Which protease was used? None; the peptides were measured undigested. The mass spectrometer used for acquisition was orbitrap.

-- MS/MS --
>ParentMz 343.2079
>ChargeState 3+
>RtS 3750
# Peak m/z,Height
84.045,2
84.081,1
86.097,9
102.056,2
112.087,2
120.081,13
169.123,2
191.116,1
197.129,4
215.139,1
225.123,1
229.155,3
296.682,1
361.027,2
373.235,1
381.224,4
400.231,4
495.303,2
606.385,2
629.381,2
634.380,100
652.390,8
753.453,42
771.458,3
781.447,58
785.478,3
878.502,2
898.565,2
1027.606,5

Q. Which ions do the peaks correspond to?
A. y2 (229.155), y5 (629.381), y6 (785.478), y7 (898.565), b5 (652.390), b6++ (400.231), b2-H2O (225.123), b3-H2O (381.224), b3-H2O++ (191.116), b5-H2O (634.380), b6-H2O (781.447), b7-H2O (878.502), a1 (102.056), a2 (215.139), parent (1027.606), immonium E-H2O (84.045), immonium L/I (86.097), immonium R-NH3 (112.087), immonium F (120.081)

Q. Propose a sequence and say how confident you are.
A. EIRPRFPL (confidence 0.99)

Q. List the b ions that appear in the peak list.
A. b5 and b6.

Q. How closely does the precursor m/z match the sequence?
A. +4.3 ppm, based on a calculated m/z of 343.2064.

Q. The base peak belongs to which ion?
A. m/z 634.380 is b5-H2O: the first 5 residues (EIRPR), charge 1+ after loss of water.